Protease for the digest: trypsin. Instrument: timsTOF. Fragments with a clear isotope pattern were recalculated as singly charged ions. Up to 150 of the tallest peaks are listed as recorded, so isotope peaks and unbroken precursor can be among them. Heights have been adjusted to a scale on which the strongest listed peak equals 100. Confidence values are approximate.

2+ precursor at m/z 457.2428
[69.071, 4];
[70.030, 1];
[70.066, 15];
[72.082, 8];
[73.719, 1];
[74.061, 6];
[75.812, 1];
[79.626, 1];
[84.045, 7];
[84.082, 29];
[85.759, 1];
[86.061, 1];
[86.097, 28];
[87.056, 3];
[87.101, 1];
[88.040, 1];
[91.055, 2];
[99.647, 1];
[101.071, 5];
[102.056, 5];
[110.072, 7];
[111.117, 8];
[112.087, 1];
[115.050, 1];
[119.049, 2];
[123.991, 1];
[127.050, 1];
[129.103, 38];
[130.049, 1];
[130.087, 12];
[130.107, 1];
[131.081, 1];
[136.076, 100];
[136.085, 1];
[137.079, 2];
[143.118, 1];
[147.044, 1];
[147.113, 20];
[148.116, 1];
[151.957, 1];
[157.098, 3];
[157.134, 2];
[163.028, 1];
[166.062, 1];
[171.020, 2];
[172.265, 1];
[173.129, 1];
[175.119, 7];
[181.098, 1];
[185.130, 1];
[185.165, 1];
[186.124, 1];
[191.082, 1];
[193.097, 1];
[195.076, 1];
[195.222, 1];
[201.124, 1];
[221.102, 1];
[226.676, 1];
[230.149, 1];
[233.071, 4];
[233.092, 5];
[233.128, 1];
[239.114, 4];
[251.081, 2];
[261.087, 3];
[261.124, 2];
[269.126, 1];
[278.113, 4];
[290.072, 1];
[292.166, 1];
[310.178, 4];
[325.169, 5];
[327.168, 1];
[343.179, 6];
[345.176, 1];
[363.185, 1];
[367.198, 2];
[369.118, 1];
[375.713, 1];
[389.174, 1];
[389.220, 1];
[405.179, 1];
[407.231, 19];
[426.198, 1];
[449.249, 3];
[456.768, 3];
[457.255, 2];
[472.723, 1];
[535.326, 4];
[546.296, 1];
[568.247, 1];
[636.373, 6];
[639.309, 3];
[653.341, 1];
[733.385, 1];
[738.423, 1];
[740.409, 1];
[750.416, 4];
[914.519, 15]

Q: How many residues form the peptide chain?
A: It has 7 residues.

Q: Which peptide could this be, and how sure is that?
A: YNTKPYK (firm)

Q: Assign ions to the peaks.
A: imm. P (70.07) | imm. T (74.06) | imm. K-NH3 (84.08) | imm. N (87.06) | y1-H2O (129.10) | y1-NH3 (130.09) | y1-H2O 13C (130.11) | imm. Y (136.08) | imm. Y 13C (137.08) | y1 (147.11) | y1 13C (148.12) | internal-TK (230.15) | internal-PY-CO (233.13) | b2-NH3 (261.09) | internal-PY (261.12) | b2 (278.11) | y2-H2O (292.17) | y2 (310.18) | y6-NH3++ (367.20) | y6++ (375.71) | y3-H2O (389.22) | y3 (407.23) | y4 (535.33) | y5 (636.37) | y6-NH3 (733.39) | y6 (750.42)

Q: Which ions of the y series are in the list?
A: y1, y2, y3, y4, y5 and y6.

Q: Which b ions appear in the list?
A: b2.

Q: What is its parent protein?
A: Neuroendocrine convertase 1 (Pcsk1, P63239), residues 729 to 735.